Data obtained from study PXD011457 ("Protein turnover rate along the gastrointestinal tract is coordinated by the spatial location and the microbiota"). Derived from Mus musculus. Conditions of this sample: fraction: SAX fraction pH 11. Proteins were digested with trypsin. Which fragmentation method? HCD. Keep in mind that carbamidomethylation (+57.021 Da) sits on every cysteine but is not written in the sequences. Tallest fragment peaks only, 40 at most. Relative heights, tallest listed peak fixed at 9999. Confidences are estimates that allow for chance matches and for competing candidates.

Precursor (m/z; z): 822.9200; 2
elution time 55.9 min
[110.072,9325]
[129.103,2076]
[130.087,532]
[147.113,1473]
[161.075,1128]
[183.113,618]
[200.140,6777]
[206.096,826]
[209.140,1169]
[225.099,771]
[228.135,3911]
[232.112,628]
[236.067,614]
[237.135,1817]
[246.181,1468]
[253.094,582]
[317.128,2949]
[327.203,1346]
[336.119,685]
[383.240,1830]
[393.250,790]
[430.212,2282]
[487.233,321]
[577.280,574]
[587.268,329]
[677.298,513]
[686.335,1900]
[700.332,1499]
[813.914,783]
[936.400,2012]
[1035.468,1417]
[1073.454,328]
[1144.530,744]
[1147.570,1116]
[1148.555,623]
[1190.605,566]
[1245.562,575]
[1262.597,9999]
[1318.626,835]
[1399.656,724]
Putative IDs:
- NIVCVGRNYADHVK [0.99]
Modified residues: only the fixed ones
Molecular formula: C70H113N23O21S
Matched intensity: 76%
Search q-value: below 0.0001
Protein: Oxaloacetate tautomerase FAHD1, mitochondrial (Fahd1, Q8R0F8)
Measured neutral mass: 1643.825 Da
Identified fragments: 1262.597 b11 | 110.072 H immonium | 200.140 a2 | 228.135 b2 | 317.128 internal-CVG | 129.103 y1-H2O | 383.240 y3 | 237.135 internal-HV | 700.332 b12++ | 147.113 y1 | 246.181 y2 | 327.203 b3 | 209.140 internal-HV-CO | 1147.570 b10 | 1318.626 y11 | 813.914 precursor-H2O++ | 225.099 internal-DH-CO | 1399.656 b12 | 253.094 internal-DH | 1245.562 b11-NH3 | 130.087 y1-NH3 | 487.233 b4